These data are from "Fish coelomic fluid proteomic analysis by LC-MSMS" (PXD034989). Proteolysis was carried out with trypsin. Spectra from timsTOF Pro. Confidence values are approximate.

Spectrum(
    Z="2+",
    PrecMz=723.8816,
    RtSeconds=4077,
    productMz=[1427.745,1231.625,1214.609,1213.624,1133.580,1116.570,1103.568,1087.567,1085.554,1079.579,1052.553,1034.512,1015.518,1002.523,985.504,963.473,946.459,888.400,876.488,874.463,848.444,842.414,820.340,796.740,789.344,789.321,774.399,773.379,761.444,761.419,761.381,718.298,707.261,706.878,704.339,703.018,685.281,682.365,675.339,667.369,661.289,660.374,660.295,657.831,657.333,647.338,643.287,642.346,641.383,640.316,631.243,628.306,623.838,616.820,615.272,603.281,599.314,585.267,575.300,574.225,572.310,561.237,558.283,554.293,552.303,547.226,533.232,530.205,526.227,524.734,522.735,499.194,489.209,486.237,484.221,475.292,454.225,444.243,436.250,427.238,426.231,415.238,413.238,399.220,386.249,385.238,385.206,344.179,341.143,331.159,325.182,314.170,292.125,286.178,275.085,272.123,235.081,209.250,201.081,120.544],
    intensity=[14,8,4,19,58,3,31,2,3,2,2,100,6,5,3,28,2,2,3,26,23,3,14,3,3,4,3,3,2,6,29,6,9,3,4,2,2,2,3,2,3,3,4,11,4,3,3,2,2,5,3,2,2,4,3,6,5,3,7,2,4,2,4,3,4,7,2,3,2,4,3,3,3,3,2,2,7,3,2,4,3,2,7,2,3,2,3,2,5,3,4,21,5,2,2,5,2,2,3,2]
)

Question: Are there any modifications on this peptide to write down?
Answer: No modification to report.

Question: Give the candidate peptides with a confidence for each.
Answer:
- AELVADSTWIDVK	probable

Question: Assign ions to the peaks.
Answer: a3+ at 286.178, b3+ at 314.170, y3-NH3+ at 344.179, int. LVAD at 399.220, b4+ at 413.238, y10-H2O++ at 558.283, y11++ at 623.838, y5+ at 660.374, y6+ at 761.419, y7+ at 848.444, y8-NH3+ at 946.459, y8+ at 963.473, y9+ at 1034.512, y10-NH3+ at 1116.570, y10+ at 1133.580

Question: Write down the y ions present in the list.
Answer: y5, y6, y7, y8, y9, y10 and y11.

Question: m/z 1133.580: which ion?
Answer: m/z 1133.580 corresponds to y10+, i.e. the last 10 residues (VADSTWIDVK), charge 1+.